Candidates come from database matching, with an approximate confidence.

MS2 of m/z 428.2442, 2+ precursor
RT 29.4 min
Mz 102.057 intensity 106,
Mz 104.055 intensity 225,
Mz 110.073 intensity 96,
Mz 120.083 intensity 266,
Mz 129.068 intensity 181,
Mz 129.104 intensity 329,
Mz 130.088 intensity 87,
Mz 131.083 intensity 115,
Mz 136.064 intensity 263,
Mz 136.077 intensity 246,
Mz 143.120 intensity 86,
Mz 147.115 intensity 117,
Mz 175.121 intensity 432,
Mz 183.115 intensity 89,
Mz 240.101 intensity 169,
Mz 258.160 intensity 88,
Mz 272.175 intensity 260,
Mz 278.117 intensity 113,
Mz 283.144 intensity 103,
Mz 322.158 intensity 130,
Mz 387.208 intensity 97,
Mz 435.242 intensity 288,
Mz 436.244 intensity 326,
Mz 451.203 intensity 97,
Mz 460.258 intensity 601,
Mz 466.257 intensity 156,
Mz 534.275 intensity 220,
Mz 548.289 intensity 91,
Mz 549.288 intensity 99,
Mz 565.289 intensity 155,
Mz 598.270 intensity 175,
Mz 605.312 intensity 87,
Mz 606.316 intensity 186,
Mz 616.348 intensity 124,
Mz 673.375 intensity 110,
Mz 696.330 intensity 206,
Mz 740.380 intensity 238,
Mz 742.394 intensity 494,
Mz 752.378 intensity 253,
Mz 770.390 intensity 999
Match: LS(-18.01)GGVGVER (prob. 0.60) or IS(-18.01)GGVGVER (prob. 0.30)
Measured neutral mass: 854.474 Da
Assignments, taking the likeliest candidate: E immonium at 102.057, y1 at 175.121, b2 at 183.115, internal-S(-18.01)GGV at 283.144, b6-H2O at 435.242, y4 at 460.258, y6 at 616.348, y7 at 673.375, y8 at 742.394

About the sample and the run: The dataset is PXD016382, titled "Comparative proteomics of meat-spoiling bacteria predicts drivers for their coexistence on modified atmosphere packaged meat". Conditions of this sample: material: bacterial cells; medium: meat simulation medium; time: exponential growth phase. Protein digestion was performed with trypsin. These are HCD spectra acquired on Q Exactive HF-X.